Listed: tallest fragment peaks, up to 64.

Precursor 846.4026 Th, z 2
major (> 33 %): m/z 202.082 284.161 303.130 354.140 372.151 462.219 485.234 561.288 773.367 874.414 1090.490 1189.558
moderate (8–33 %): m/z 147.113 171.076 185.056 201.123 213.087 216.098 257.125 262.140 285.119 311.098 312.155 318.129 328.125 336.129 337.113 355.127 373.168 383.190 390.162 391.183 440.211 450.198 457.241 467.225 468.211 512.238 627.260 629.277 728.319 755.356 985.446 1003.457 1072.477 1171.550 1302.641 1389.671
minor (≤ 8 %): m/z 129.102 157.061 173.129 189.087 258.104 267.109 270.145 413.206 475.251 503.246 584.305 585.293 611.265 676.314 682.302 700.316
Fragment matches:
- 147.113: y1
- 262.140: y2
- 391.183: y3
- 462.219: y4
- 561.288: y5
- 676.314: y6
- 773.367: y7
- 874.414: y8
- 1003.457: y9
- 1090.490: y10
- 1189.558: y11
- 1302.641: y12
- 1389.671: y13
- 202.082: b2
- 303.130: b3
- 390.162: b4
- 503.246: b5
- 129.102: y1-H2O
- 373.168: y3-H2O
- 755.356: y7-H2O
- 985.446: y9-H2O
- 1072.477: y10-H2O
- 1171.550: y11-H2O
- 185.056: b2-NH3
- 285.119: b3-H2O
- 372.151: b4-H2O
- 485.234: b5-H2O
- 584.305: b6-H2O
- 585.293: b6-NH3
- 475.251: a5
- 171.076: int TS-H2O
- 173.129: int SI-CO
- 189.087: int TS
- 201.123: int SI
- 213.087: int PD
- 216.098: int NT
- 312.155: int PDV
- 318.129: int SET
- 383.190: int PDVA
- 413.206: int TPDV
- 512.238: int PDVAE
- 627.260: int PDVAED
Sequences that fit:
  SNTSIVSETPDVAEDK [confident]
PTMs: none
Molecular formula: C69H114N18O31
Monoisotopic mass: 1690.7897 Da
Error: +0.5 ppm
Matched intensity: 78%
Backbone bonds with an ion: 14 of 15
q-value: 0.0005
Observed mass: 1690.791 Da
Order taken from the database: S1-N2

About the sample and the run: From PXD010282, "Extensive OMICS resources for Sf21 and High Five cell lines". The study's record names Spodoptera frugiperda and Trichoplusia ni. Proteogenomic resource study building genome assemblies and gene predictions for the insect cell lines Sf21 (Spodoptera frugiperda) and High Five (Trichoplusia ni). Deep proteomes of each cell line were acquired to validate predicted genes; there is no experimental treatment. Sample conditions: strain: Sf21; material: cells; extract: tryptic peptides, high pH reversed-phase prefractionated; method: MaxQuant Andromeda peak list, HCD FTMS. Digest: trypsin. Peaks come from MaxQuant's processed lists, in which most multiply charged fragments are given as 1+.